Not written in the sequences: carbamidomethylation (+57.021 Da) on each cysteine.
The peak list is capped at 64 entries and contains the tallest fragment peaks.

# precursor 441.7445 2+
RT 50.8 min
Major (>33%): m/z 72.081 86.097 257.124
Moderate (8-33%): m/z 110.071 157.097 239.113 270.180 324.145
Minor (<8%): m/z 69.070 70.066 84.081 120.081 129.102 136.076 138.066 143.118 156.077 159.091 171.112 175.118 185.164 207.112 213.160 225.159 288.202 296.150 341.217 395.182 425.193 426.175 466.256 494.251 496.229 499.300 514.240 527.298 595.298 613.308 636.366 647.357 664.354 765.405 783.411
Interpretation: VGIVAWHT
Reliability: near certain
Formula: C42H63N11O10; Precursor error: -1.7 ppm; Share of listed intensity explained: 90%; Precursor neutral mass: 881.474 Da; Order not shown by the fragments: A5-W6, H7-T8
Peak assignments: immonium V 72.081, immonium L/I 86.097, immonium H 110.071, a2 129.102, int GI-CO 143.118, b2 157.097, immonium W 159.091, int GI 171.112, int IV-CO 185.164, int IV 213.160, y2-H2O 239.113, y2 257.124, b3 270.180, int WH-CO 296.150, int WH 324.145, int GIVA 341.217, int AWH 395.182, y3-H2O 425.193, int VAWH 494.251, y4-H2O 496.229, y4 514.240, y5-H2O 595.298, y5 613.308, y7-H2O 765.405, y7 783.411

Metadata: Sample source (organism): Homo sapiens. Sample details: clinical group: rheumatoid arthritis; material: CD14+ monocytes; treatment: tocilizumab; time: 4 months; method: LC-MS/MS Q Exactive. Fragmented by HCD.